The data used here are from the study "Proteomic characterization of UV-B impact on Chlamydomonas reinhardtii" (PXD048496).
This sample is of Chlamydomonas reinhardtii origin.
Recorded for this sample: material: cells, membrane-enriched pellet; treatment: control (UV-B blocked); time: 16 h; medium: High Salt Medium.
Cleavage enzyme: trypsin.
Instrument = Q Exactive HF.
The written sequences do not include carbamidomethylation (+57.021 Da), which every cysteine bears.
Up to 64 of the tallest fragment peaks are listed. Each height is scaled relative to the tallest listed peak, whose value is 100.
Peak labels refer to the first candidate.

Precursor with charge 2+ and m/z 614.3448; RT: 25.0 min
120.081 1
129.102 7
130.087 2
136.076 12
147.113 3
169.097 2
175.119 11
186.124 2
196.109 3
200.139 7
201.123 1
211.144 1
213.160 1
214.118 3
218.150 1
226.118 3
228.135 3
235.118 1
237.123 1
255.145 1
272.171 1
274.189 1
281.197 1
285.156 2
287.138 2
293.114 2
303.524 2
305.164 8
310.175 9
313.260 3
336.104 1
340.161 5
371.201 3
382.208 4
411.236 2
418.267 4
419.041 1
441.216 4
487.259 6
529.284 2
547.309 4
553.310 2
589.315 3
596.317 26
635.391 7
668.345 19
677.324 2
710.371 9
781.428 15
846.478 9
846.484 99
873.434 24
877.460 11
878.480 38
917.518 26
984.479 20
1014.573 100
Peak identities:
1014.573	y9+
846.484	y7+
917.518	y8+
175.119	y1+
635.391	y5+
382.208	b4+
196.109	b2-H2O+
214.118	b2+
169.097	internal PA
186.124	a2+
120.081	F immonium
201.123	internal VT
213.160	internal IV
Call: (fo)-GKPAPNFIVTR
Probability correct: 0.80
Measured neutral mass: 1226.675 Da